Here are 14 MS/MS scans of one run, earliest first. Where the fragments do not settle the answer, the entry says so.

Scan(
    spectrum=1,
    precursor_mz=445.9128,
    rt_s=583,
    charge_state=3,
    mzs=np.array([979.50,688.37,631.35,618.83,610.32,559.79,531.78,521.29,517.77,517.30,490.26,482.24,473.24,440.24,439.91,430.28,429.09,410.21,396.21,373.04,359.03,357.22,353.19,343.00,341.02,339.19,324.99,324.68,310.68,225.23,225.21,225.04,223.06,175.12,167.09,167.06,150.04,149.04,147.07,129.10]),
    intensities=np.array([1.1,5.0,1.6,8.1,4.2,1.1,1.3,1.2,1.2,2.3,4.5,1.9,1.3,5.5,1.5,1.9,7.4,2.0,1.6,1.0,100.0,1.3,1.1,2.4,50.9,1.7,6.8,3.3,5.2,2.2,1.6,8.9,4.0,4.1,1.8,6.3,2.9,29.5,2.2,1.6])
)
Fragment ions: 175.12: y1 +R, 430.28: y4 +GVV, 517.30: y5 +S, 631.35: y6 +N, 688.37: y7 +G, 979.50: y9 +PH[+57.0215], 490.26: y9++, 618.83: y11++ +TR, 357.22: b3 +VTR, 324.68: b5++ +PH[+57.0215], 353.19: b6++ +G, 410.21: b7++ +N, 482.24: b9++ +SG, 531.78: b10++ +V, 559.79: y10-NH3++, 610.32: y11-NH3++, 473.24: b9-H2O++, 439.91: prec-H2O+++, 440.24: prec-NH3+++
Likeliest peptide: VTRPH[+57.0215]GNSGVVR
Match confidence: 75%
Other candidates: none of these, 25%

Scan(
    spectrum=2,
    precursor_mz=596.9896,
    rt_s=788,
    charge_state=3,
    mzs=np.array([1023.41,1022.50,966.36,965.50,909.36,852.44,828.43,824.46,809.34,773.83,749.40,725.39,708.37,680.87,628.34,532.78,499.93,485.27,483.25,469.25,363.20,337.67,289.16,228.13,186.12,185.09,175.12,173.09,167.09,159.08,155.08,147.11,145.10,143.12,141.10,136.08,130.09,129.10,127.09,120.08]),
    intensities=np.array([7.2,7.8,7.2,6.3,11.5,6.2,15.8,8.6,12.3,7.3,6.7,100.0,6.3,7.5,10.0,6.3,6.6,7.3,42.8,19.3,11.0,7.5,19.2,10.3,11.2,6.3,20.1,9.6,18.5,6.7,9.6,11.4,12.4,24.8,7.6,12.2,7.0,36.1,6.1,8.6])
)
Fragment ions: 175.12: y1 +R, 628.34: y6, 725.39: y7 +P, 363.20: y7++, 824.46: y8 +V, 749.40: y14++, 499.93: y14+++, 828.43: b7, 483.25: b8++ +H, 532.78: b9++ +V, 708.37: y7-NH3, 127.09: int. PG-CO, 155.08: int. PG, 159.08: int. AS, 136.08: immonium Y
Likeliest peptide: KYH[+57.0215]ASAIHVPGPEVAR
Match confidence: 20%
Other candidates: KYHASAIH[+57.0215]VPGPEVAR, 5%; none of these, 75%
Positional isomers that this scan does not fully resolve.

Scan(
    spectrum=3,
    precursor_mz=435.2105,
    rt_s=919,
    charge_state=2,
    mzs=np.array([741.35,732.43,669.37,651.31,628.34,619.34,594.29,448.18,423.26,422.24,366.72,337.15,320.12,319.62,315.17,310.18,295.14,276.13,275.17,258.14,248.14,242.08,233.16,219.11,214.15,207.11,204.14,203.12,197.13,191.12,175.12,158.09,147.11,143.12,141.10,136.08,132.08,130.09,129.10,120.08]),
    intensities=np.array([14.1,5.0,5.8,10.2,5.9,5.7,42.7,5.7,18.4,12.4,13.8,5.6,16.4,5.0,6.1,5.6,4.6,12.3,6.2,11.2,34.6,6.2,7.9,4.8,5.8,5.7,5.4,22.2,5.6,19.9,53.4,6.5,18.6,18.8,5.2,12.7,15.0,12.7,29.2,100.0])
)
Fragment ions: 147.11: y1 +K, 275.17: y2 +Q, 422.24: y3 +F, 594.29: y5 +GD, 741.35: y6 +F, 276.13: b2 +[+57.0215]-AF, 448.18: b4 +GD, 129.10: y1-H2O, 130.09: y1-NH3, 258.14: y2-NH3, 248.14: a2, 320.12: int. FGD, 120.08: immonium F
Likeliest peptide: [+57.0215]-AFGDFQK
Match confidence: 65%
Other candidates: none of these, 35%

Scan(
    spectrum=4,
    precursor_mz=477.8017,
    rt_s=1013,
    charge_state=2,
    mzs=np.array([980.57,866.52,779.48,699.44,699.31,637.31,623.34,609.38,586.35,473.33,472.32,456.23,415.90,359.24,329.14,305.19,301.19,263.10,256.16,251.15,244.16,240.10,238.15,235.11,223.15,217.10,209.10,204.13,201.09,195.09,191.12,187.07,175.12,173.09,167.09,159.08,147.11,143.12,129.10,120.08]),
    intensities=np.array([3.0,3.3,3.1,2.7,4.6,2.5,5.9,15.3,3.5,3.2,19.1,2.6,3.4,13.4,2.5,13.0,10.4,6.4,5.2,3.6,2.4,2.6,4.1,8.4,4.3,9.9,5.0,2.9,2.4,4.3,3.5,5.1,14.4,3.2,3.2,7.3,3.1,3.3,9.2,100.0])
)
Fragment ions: 147.11: y1 +K, 204.13: y2 +G, 301.19: y3 +P, 586.35: y6 +ITA, 699.44: y7 +I, 256.16: b2 +K[+27.9949]V, 238.15: b2-H2O, 129.10: a1
Likeliest peptide: K[+27.9949]VIITAPGK
Match confidence: 10%
Other candidates: [+27.9949]-KVIITAPGK, 10%; [+27.9949]-KVLITAPGK, 10%; none of these, 70%

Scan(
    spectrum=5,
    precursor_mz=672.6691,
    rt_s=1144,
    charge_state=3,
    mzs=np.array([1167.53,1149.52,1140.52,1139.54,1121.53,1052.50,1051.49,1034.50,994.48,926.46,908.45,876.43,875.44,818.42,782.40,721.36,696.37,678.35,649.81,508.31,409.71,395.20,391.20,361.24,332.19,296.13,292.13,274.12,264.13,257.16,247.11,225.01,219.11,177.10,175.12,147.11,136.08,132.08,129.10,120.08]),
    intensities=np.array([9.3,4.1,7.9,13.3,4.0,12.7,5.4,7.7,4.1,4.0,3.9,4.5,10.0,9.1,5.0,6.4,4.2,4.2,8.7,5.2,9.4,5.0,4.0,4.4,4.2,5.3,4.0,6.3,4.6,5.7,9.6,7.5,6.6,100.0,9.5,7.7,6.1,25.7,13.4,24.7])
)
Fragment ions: 175.12: y1 +R, 721.36: y7, 818.42: y8 +P, 409.71: y8++, 875.44: y9 +G, 296.13: b2 +TH[+57.0215], 395.20: b3 +V, 696.37: b6 +VTT, 994.48: b10, 257.16: y2-NH3, 1149.52: y12-NH3, 678.35: b6-H2O, 274.12: int. SGF-H2O, 292.13: int. SGF, 120.08: immonium F
Likeliest peptide: TH[+57.0215]VVTTPGSGFGPGGEGFVR
Match confidence: 25%
Other candidates: [+57.0215]-THVVTTPGSGFGPGGEGFVR, 10%; none of these, 65%
Positional isomers that this scan does not fully resolve.

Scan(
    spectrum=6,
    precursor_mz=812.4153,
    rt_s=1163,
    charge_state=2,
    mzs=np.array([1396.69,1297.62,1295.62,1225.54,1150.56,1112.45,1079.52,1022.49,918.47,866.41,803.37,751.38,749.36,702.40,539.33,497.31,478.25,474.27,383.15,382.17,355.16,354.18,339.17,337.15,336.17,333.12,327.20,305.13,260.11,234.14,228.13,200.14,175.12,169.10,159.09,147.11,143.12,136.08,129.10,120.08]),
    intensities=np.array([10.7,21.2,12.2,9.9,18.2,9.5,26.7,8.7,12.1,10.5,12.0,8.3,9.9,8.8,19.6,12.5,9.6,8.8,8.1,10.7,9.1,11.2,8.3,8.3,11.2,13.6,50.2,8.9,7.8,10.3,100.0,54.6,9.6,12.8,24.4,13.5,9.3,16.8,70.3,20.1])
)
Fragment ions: 147.11: y1 +K, 478.25: y4 +TET, 751.38: y7 +TTA, 866.41: y8 +D, 1022.49: y10 +GV, 1079.52: y11 +G, 1150.56: y12 +A, 1297.62: y13 +F, 1396.69: y14 +V, 228.13: b2 +[+57.0215]-VA, 327.20: b3 +V, 474.27: b4 +F, 129.10: a1, 200.14: a2, 120.08: immonium F
Likeliest peptide: [+57.0215]-VAVFAGGVDTTATETK
Match confidence: 70%
Other candidates: none of these, 30%

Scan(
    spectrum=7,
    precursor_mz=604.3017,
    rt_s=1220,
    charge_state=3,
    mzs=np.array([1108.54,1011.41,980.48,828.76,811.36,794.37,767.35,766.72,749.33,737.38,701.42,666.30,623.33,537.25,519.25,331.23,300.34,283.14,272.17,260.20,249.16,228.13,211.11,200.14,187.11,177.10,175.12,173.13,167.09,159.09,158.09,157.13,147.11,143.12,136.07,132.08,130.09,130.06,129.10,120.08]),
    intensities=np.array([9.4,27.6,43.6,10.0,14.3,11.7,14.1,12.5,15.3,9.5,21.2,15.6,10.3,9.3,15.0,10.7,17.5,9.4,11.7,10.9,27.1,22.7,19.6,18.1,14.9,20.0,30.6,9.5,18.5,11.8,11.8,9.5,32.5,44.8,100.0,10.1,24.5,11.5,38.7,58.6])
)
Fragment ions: 147.11: y1 +K, 260.20: y2 +I, 331.23: y3 +A, 701.42: y6 +EQI, 537.25: b4, 666.30: b5 +E, 767.35: b6 +T, 1011.41: b8 +ED, 130.09: y1-NH3, 519.25: b4-H2O, 749.33: b6-H2O, 129.10: a1, 159.09: immonium W
Likeliest peptide: [+57.0215]-VHGWETEDVEQIAIK
Match confidence: 55%
Other candidates: VH[+57.0215]GWETEDVEQIAIK, 20%; none of these, 25%
Positional isomers that this scan does not fully resolve.

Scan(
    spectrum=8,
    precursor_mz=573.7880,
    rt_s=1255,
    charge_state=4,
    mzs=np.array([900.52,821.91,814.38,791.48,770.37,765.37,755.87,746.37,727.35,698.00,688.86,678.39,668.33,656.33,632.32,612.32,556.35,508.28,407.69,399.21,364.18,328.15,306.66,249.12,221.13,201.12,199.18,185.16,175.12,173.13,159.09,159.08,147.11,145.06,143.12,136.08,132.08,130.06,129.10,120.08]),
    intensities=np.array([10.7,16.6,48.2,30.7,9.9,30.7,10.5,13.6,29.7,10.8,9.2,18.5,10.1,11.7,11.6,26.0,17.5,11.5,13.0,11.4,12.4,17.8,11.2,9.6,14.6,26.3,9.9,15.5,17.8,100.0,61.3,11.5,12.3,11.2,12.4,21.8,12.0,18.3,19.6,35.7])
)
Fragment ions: 175.12: y1 +R, 656.33: y5, 770.37: y6 +N, 668.33: y11++, 765.37: y13++ +GH, 821.91: y14++ +I, 698.00: y19+++, 201.12: b2 +SI, 173.13: a2, 120.08: immonium F
Likeliest peptide: SISGASFIGHLDLSHNHLC[+71.0371]GR
Match confidence: 35%
Other candidates: none of these, 65%

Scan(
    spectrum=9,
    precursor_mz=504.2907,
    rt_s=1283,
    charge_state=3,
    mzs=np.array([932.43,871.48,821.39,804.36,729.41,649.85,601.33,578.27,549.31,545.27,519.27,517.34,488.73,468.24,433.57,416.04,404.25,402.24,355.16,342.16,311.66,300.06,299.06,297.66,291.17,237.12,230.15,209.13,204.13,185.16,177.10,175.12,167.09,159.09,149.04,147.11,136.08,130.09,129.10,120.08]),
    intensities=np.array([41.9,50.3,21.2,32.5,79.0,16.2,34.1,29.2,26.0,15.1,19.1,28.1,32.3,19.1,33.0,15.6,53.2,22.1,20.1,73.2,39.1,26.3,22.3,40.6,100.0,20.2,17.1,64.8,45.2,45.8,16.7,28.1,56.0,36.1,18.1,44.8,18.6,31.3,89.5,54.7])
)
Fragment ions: 175.12: y1 +R, 519.27: y4 +C[+71.0371]IG, 729.41: y6 +PI, 601.33: y10++, 649.85: y11++ +P, 433.57: y11+++, 185.16: a2, 159.09: immonium W
Likeliest peptide: LVPGWTKPIC[+71.0371]IGR
Match confidence: 40%
Other candidates: none of these, 60%

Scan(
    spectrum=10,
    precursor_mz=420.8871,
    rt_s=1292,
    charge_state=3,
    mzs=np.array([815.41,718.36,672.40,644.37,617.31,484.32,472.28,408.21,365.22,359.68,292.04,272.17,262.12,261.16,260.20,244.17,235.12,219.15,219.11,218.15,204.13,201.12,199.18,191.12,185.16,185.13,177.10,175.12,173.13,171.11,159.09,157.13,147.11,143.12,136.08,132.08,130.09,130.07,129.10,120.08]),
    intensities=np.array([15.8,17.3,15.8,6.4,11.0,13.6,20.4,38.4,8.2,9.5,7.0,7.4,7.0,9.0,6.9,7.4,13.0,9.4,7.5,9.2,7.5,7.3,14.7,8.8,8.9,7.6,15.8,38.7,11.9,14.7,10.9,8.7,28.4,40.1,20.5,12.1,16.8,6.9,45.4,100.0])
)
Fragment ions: 175.12: y1 +R, 617.31: y4 +FTH[+57.0215], 718.36: y5 +T, 359.68: y5++, 815.41: y6 +P, 408.21: y6++, 262.12: b3 +GGF, 120.08: immonium F
Likeliest peptide: GGFALPTFTH[+57.0215]R
Match confidence: 70%
Other candidates: none of these, 30%

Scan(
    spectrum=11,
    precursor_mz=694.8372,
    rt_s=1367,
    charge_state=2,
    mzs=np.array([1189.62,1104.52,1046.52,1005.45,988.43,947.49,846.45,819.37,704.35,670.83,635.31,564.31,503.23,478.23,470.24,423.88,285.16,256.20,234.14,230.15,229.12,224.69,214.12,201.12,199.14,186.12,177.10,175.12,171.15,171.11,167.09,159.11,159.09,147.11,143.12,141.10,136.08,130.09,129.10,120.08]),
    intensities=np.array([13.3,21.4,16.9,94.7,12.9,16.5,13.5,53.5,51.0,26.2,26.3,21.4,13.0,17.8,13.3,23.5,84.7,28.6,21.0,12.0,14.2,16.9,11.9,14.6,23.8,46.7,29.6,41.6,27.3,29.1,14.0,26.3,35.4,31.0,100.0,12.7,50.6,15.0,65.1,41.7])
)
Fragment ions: 175.12: y1 +R, 470.24: y3 +TH[+57.0215], 704.35: y5 +SF, 819.37: y6 +D, 1005.45: y7 +W, 503.23: y7++, 1104.52: y8 +V, 171.11: b2 +GL, 285.16: b3 +N, 988.43: y7-NH3, 143.12: a2, 186.12: int. NV-CO, 214.12: int. NV, 120.08: immonium F, 159.09: immonium W
Likeliest peptide: GLNVWDSFTH[+57.0215]R
Match confidence: 75%
Other candidates: none of these, 25%

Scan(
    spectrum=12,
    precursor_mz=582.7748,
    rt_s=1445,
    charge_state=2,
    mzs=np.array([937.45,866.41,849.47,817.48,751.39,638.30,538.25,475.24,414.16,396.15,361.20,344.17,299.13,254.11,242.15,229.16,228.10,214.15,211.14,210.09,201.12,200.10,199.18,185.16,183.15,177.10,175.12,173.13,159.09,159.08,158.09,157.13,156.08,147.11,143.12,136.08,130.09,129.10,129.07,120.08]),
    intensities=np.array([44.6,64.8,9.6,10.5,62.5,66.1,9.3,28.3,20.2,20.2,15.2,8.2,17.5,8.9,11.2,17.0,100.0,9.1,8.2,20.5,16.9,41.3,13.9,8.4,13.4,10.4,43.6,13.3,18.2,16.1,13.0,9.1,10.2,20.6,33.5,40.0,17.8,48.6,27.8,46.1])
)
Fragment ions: 175.12: y1 +R, 361.20: y2 +W, 475.24: y3 +N, 638.30: y4 +Y, 751.39: y5 +L, 866.41: y6 +D, 937.45: y7 +A, 228.10: b2 +[+27.9949]-AQ, 299.13: b3 +A, 414.16: b4 +D, 158.09: y1-NH3, 344.17: y2-NH3, 210.09: b2-H2O, 396.15: b4-H2O, 200.10: a2, 136.08: immonium Y, 159.09: immonium W
Likeliest peptide: [+27.9949]-AQADLYNWR
Match confidence: 85%
Other candidates: none of these, 15%
PTMs: formylation on the N-terminus
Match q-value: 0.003

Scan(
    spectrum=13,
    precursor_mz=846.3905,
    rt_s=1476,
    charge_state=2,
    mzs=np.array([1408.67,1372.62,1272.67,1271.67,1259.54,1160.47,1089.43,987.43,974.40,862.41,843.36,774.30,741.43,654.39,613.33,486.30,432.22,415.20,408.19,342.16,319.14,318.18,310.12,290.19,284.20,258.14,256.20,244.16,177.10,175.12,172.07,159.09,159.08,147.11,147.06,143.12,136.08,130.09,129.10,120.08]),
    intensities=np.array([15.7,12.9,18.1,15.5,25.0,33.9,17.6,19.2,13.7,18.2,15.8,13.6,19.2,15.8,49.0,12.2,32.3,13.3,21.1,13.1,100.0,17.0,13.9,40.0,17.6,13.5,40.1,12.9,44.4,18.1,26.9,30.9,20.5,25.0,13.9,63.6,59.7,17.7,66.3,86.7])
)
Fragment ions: 147.11: y1 +K, 987.43: y9, 318.18: b2 +[+57.0215]-FL, 432.22: b3 +N, 129.10: y1-H2O, 130.09: y1-NH3, 258.14: y2-NH3, 415.20: b3-NH3, 177.10: a1, 290.19: a2, 319.14: int. GFGG, 120.08: immonium F
Likeliest peptide: [+57.0215]-FLNSSVGFGGSC[+57.0215]FQK
Match confidence: 40%
Other candidates: none of these, 60%

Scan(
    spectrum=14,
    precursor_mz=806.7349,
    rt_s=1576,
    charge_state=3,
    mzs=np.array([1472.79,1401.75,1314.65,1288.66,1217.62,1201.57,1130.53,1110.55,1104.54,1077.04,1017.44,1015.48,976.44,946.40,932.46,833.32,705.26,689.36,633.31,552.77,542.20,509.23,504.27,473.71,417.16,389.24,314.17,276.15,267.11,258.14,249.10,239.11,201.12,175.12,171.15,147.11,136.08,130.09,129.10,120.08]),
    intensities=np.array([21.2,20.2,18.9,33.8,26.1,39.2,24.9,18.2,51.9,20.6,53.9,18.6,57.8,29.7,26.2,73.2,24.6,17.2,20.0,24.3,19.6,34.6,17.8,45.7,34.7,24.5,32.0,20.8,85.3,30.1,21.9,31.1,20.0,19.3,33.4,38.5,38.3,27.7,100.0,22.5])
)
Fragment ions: 147.11: y1 +K, 276.15: y2 +E, 389.24: y3 +L, 504.27: y4 +D, 633.31: y5 +E, 976.44: y8 +DEV, 1104.54: y9 +K, 552.77: y9++, 1217.62: y10 +I, 1288.66: y11 +A, 1401.75: y12 +L, 1472.79: y13 +A, 267.11: b2 +HE, 542.20: b4 +TC[+71.0371], 705.26: b5 +Y, 833.32: b6 +Q, 417.16: b6++, 946.40: b7 +I, 473.71: b7++, 1017.44: b8 +A, 509.23: b8++, 1130.53: b9 +L, 1201.57: b10 +A, 1314.65: b11 +I, 1015.48: b17++, 129.10: y1-H2O, 130.09: y1-NH3, 258.14: y2-H2O, 249.10: b2-H2O, 239.11: a2, 136.08: immonium Y
Likeliest peptide: HETC[+71.0371]YQIALAIKDEVEDLEK
Match confidence: 75%
Other candidates: none of these, 25%

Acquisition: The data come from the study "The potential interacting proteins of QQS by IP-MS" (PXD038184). Biological source: Arabidopsis thaliana. The study looks for proteins that interact with QQS during Arabidopsis pollen development. Anther proteins from wild type and from plants overexpressing tagged QQS (35S:QQS-Flag or 35S:QQS-GFP) at flower stages 12-15 were immunoprecipitated with anti-Flag or GFP-Trap beads and analysed by mass spectrometry. Sample details: material: anthers; time: flower stage 12-15; extract: immunoprecipitate. The proteins had been digested by trypsin. Peptides were fragmented with HCD and the spectra were recorded on LTQ.